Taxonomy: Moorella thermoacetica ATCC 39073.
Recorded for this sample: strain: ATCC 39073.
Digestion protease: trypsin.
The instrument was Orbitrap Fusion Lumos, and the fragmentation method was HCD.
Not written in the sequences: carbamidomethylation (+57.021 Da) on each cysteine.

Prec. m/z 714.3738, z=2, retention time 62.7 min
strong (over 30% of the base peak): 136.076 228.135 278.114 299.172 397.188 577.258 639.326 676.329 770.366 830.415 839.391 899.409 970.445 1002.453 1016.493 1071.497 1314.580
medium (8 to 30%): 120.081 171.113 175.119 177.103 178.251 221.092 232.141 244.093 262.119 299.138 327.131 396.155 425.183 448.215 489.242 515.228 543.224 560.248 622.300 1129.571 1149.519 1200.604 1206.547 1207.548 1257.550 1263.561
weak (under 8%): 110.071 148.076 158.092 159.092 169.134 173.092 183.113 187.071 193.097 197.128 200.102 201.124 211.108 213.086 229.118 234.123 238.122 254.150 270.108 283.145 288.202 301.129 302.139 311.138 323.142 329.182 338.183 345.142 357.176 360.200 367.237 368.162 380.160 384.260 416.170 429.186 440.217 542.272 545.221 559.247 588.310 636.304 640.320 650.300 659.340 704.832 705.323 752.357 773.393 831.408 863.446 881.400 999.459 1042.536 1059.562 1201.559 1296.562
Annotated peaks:
y9: 1016.493
b3: 299.172
y8: 830.415
b2: 228.135
y1: 175.119
y2: 232.141
y10: 1129.571
y11: 1200.604
y4: 489.242
y3: 360.200
y7: 773.393
imm(W): 159.092
y5: 588.310
y1-NH3: 158.092
int. WGNA: 429.186
int. VEQ: 357.176
y9-NH3: 999.459
b2-NH3: 211.108
Matches:
- LNAIWGNAVEQGR [secure, 99%]
Modified residues: none; Formula: C62H98N20O19; Monoisotopic mass: 1426.7317 Da; Error: +0.9 ppm; Bond coverage: 10 of 12; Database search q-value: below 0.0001; Precursor neutral mass: 1426.733 Da; Order not fixed by the main ion series: L1-N2, N7-A8
Probably co-isolated: YGGFYYVESEGR [z=2] - b2 221.092, b3 278.114, b4 425.183, y4 448.215, y5 577.258, y6 676.329, y7 839.391, y8 1002.453, y9 1149.519, y10 1206.547, y11 1263.561